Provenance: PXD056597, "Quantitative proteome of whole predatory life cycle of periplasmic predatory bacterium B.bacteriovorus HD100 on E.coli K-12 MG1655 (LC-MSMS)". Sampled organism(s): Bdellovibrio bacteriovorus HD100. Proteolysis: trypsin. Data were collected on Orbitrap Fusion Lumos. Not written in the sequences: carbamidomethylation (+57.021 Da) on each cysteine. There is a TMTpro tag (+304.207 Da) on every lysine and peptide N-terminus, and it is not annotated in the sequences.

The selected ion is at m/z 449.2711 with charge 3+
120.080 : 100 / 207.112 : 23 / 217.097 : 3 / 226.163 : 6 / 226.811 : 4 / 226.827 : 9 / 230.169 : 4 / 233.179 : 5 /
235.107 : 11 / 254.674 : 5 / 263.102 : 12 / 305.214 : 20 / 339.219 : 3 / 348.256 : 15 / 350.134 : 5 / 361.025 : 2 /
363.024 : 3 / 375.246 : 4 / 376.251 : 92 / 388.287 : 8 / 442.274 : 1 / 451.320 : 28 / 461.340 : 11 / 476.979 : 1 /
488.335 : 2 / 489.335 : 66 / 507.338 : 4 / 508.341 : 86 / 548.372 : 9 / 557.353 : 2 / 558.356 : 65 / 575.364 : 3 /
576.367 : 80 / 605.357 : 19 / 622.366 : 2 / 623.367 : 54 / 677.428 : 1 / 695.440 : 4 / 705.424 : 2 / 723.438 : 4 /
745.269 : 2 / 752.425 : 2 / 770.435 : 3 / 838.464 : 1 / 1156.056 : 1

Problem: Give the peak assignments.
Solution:
120.080  immonium F
207.112  int(SF-CO)
217.097  int(SF-H2O)
226.163  y1++
235.107  int(SF)
254.674  y2++
263.102  int(FD)
305.214  intact tag
348.256  a1
350.134  int(SFD)
376.251  b1
451.320  y1
461.340  a2
489.335  b2
508.341  y2
548.372  a3
558.356  b3-H2O
576.367  b3
605.357  y3-H2O
623.367  y3
695.440  a4
705.424  b4-H2O
723.438  b4
752.425  y4-H2O
770.435  y4
838.464  b5

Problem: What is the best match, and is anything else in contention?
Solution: AISFDGK (99%)

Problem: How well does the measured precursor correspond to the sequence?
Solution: m/z calculated: 449.2706. Resulting error: +1.2 ppm.

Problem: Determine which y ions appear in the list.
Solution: y1, y2, y3 and y4.

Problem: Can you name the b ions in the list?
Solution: b1, b2, b3, b4 and b5.